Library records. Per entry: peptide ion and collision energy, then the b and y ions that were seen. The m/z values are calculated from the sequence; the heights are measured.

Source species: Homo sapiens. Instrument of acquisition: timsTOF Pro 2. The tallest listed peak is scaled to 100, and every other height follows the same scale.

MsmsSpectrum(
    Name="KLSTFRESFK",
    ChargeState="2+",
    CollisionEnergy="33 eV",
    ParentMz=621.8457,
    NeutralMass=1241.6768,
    ions={666.357: (18, "y5"), 862.478: (81, "b7"), 914.473: (47, "y7"), 1001.505: (100, "y8"), 1096.579: (42, "b9"), 1114.589: (89, "y9")}
)

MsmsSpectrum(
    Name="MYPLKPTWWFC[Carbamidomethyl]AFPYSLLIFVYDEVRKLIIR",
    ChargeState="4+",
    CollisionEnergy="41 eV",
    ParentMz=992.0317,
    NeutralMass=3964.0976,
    ions={295.111: (53, "b2"), 392.164: (10, "b3"), 509.265: (49, "b8^2"), 513.843: (10, "y8^2"), 633.343: (22, "b5"), 675.839: (62, "b10^2"), 702.422: (10, "y11^2"), 730.396: (20, "b6"), 775.956: (69, "y12^2"), 791.373: (47, "b12^2"), 832.498: (26, "y13^2"), 889.040: (48, "y14^2"), 897.636: (13, "y7"), 945.582: (44, "y15^2"), 1026.678: (12, "y8"), 1070.630: (49, "y17^2"), 1119.156: (100, "y18^2"), 1192.691: (41, "y19^2"), 1203.602: (31, "b9"), 1228.209: (83, "y20^2"), 1308.224: (22, "y21^2"), 1350.670: (10, "b10"), 1381.759: (28, "y22^2"), 1474.798: (15, "y23^2"), 1581.738: (39, "b12"), 1666.888: (26, "y26^2")}
)

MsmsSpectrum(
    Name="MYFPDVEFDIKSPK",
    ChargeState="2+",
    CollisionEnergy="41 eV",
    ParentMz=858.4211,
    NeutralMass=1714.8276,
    ions={244.166: (11, "y2"), 295.111: (100, "b2"), 331.198: (78, "y3"), 442.180: (59, "b3"), 459.293: (21, "y4"), 572.377: (20, "y5"), 687.404: (21, "y6"), 834.472: (22, "y7"), 963.515: (50, "y8"), 1062.583: (11, "y9"), 1177.610: (39, "y10"), 1274.663: (24, "y11"), 1421.731: (44, "y12"), 1472.677: (10, "b12")}
)

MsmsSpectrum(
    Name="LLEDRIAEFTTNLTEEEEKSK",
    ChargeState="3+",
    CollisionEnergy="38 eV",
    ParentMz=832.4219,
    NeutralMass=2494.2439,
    ions={234.145: (6, "y2"), 314.177: (7, "b5^2"), 356.218: (19, "b3"), 362.240: (44, "y3"), 439.709: (12, "y7^2"), 470.759: (27, "b8^2"), 490.233: (35, "y8^2"), 491.282: (18, "y4"), 544.293: (15, "b9^2"), 546.775: (64, "y9^2"), 594.817: (51, "b10^2"), 603.796: (26, "y10^2"), 620.325: (19, "y5"), 627.346: (11, "b5"), 645.340: (31, "b11^2"), 654.320: (20, "y11^2"), 702.362: (29, "b12^2"), 704.844: (31, "y12^2"), 740.430: (7, "b6"), 749.368: (24, "y6"), 758.904: (16, "b13^2"), 778.378: (17, "y13^2"), 809.428: (31, "b14^2"), 811.467: (27, "b7"), 878.410: (37, "y7"), 878.418: (26, "y15^2"), 940.510: (27, "b8"), 979.458: (100, "y8"), 1013.010: (11, "y17^2"), 1087.578: (12, "b9"), 1092.542: (31, "y9"), 1131.560: (5, "b19^2"), 1188.626: (29, "b10"), 1206.585: (21, "y10"), 1289.674: (5, "b11"), 1307.633: (12, "y11"), 1403.717: (19, "b12"), 1408.680: (6, "y12"), 1516.801: (13, "b13")}
)

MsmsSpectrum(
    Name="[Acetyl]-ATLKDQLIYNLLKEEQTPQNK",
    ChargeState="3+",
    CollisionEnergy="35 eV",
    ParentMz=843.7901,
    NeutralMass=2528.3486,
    ions={261.156: (58, "y2"), 486.267: (36, "y4"), 487.233: (33, "y8^2"), 544.803: (64, "b9^2"), 571.309: (65, "b5"), 587.315: (33, "y5"), 607.822: (58, "y10^2"), 658.366: (49, "b11^2"), 664.364: (38, "y11^2"), 699.367: (43, "b6"), 715.373: (17, "y6"), 844.416: (45, "y7"), 916.002: (100, "y15^2"), 925.535: (65, "b8"), 973.458: (32, "y8"), 1037.544: (16, "y17^2"), 1101.553: (16, "y9"), 1101.592: (39, "y18^2"), 1192.129: (83, "b20^2"), 1202.642: (93, "b10"), 1214.638: (16, "y10"), 1315.726: (30, "b11")}
)

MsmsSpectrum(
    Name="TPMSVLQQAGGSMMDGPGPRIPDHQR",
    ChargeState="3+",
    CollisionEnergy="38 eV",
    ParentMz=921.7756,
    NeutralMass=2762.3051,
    ions={330.148: (13, "b3"), 417.180: (22, "b4"), 440.236: (14, "y3"), 516.249: (20, "b5"), 615.329: (100, "y11^2"), 629.333: (33, "b6"), 672.842: (33, "y12^2"), 757.391: (15, "b7"), 875.909: (40, "y16^2"), 885.450: (13, "b8"), 904.420: (27, "y17^2"), 921.501: (15, "y7"), 939.939: (43, "y18^2"), 956.487: (31, "b9"), 1003.968: (24, "y19^2"), 1067.997: (46, "y20^2"), 1124.539: (21, "y21^2"), 1157.562: (18, "b12"), 1162.545: (6, "b23^2"), 1174.073: (49, "y22^2"), 1217.589: (56, "y23^2"), 1229.650: (20, "y11"), 1283.110: (12, "y24^2")}
)

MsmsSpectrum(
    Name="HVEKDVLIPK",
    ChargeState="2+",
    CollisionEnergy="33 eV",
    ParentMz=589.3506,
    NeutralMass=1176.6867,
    ions={244.166: (50, "y2"), 357.250: (38, "y3"), 366.177: (56, "b3"), 569.402: (81, "y5"), 609.299: (31, "b5"), 708.367: (14, "b6"), 821.452: (28, "b7"), 934.536: (31, "b8"), 941.567: (54, "y8"), 1040.635: (100, "y9")}
)

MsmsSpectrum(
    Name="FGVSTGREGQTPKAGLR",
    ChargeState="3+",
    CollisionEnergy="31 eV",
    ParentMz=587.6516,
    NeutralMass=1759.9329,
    ions={205.097: (13, "b2"), 321.208: (80, "y6^2"), 345.224: (14, "y3"), 371.732: (58, "y7^2"), 391.198: (72, "b4"), 416.262: (85, "y4"), 417.709: (38, "b8^2"), 544.357: (62, "y5"), 609.299: (45, "b12^2"), 635.355: (13, "y12^2"), 641.409: (46, "y6"), 685.879: (65, "y13^2"), 729.395: (88, "y14^2"), 737.376: (13, "b15^2"), 778.929: (100, "y15^2"), 807.440: (29, "y16^2"), 834.410: (12, "b8"), 927.537: (12, "y9"), 1019.490: (27, "b10"), 1056.580: (12, "y10")}
)

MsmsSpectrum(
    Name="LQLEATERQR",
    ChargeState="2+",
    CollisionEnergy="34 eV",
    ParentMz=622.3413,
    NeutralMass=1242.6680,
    ions={242.150: (15, "b2"), 355.234: (25, "b3"), 459.279: (49, "y3"), 484.277: (33, "b4"), 588.321: (15, "y4"), 689.369: (34, "y5"), 760.406: (34, "y6"), 785.404: (37, "b7"), 889.449: (34, "y7"), 941.505: (14, "b8"), 1002.533: (100, "y8")}
)